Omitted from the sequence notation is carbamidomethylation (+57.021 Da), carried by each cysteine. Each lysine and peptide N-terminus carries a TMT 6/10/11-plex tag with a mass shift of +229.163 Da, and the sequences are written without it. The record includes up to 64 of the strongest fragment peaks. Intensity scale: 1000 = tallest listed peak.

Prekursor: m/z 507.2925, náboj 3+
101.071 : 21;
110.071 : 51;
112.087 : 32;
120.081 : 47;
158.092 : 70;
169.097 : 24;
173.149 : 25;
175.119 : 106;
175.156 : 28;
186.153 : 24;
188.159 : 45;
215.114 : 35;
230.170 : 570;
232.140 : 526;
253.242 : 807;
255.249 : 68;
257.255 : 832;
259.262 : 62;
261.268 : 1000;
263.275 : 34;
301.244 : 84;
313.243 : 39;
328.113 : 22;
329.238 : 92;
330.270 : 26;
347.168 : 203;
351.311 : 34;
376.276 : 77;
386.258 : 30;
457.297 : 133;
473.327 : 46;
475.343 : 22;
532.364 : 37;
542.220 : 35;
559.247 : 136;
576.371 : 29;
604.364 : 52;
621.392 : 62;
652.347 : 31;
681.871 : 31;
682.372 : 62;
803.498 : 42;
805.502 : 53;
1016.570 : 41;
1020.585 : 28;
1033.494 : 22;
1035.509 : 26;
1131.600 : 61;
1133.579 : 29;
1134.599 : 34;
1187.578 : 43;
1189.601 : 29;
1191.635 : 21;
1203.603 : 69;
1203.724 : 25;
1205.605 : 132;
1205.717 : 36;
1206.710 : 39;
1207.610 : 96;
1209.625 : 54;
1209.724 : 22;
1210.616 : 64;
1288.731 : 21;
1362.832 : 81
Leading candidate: VQFKPDDGR
Confidence: firm, 99%
Molecular formula: C62[13C]8H112N16[15N]2O19
Mass error: -0.2 ppm
Intensity explained: 33%
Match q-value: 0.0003
Fragment annotation: 101.07 [imm. Q], 112.09 [imm. R-NH3], 120.08 [imm. F], 158.09 [y1-NH3], 175.12 [y1], 215.11 [y2-NH3], 230.17 [whole tag], 232.14 [y2], 301.24 [a1], 328.11 [int PDD], 329.24 [b1], 347.17 [y3], 457.30 [b2], 542.22 [y5-NH3], 559.25 [y5], 576.37 [a3], 604.36 [b3], 1191.64 [y8], 1288.73 [b7]

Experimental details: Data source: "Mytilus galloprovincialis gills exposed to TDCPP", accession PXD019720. The sample originates from Mytilus galloprovincialis. Mediterranean mussels were exposed for 7 and 28 days to seawater (control), an acetone solvent control, or 10 µg/L of the flame retardant TDCPP, and their gill proteomes were compared. Gill protein pools from the six treatments were labelled with TMT 6-plex, with one pool per treatment in each of three multiplexed experiments. Each experiment was split into eight high-pH reversed-phase fractions. Recorded for this sample: run type: fraction series; material: gills; mixed conditions: control, solvent control (acetone) and TDCPP 10 µg/L at 7 and 28 days; extract: high pH reversed-phase peptide fraction; fraction: fraction 5. Enzyme used for proteolysis: trypsin. Recorded on LTQ Orbitrap Elite.